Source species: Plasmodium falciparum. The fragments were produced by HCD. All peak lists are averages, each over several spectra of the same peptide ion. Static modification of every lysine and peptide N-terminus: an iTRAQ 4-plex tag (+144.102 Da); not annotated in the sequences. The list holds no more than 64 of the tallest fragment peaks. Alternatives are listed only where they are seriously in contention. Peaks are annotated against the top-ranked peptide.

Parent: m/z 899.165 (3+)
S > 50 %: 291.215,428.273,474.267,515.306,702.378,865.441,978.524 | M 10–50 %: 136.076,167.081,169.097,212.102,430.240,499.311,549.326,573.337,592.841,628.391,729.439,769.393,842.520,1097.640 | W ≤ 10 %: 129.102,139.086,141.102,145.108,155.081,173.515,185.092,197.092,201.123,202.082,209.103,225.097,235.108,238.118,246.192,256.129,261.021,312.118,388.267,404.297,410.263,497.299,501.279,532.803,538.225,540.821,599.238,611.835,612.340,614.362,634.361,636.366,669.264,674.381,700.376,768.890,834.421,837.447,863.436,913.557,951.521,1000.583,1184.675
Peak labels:
291.215,y1
428.273,y2
515.306,y3
628.391,y4
729.439,y5
842.520,y6
913.557,y7
1000.583,y8
1097.640,y9
549.326,y9++
1184.675,y10
592.841,y10++
474.267,b3
573.337,b4
702.378,b5
865.441,b6
978.524,b7
410.263,y2-H2O
497.299,y3-H2O
674.381,a5
837.447,a6
167.081,int SP-H2O
185.092,int SP
201.123,int IS
225.097,int SH
238.118,int PSA-H2O
256.129,int PSA
136.076,imm. Y
145.108,whole tag
Best candidate: LTDVEYILGSYISPSALTISHK 99%
Modified residues: only the fixed ones
Elemental formula: C118[13C]6H199N27[15N]2O37
Cleavages seen: 15 of 21
Order not shown by the fragments: L1-D3, L8-I12